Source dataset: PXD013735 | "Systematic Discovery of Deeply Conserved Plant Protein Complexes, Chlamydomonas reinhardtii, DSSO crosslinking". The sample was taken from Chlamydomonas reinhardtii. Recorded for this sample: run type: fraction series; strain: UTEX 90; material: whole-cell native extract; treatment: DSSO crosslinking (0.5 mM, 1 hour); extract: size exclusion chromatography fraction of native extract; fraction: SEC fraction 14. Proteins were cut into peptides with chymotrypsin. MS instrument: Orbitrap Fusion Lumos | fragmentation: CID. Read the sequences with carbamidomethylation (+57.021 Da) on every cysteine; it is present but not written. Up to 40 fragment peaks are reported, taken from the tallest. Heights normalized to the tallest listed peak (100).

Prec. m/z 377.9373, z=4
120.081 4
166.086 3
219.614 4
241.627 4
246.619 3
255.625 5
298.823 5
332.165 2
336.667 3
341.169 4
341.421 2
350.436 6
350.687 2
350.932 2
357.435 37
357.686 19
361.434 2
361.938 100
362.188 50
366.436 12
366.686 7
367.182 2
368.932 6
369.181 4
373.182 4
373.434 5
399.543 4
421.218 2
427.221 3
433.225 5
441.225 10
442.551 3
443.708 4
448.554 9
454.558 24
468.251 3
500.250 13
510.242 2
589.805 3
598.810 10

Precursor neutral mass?
Evaluating 4 × (m/z − 1.00728) gives 1507.720 Da.

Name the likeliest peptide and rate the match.
  TRDHIRDSSKM[Oxidation]F	99%

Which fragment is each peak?
120.081 → imm. F
166.086 → y1
246.619 → b4-H2O^2+
255.625 → b4^2+
298.823 → b7^3+
361.938 → parent-CH4SO^4+
362.188 → parent-CH4SO^4+ isotope
373.182 → b3
373.434 → parent-H2O^4+
399.543 → b10^3+
443.708 → y7^2+
448.554 → b11^3+
468.251 → y8-CH4SO^2+
500.250 → y8^2+
510.242 → b4
589.805 → b10-H2O^2+
598.810 → b10^2+

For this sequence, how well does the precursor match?
Theoretical m/z = 377.9373, thus error = 0.0 ppm.

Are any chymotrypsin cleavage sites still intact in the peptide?
It has none.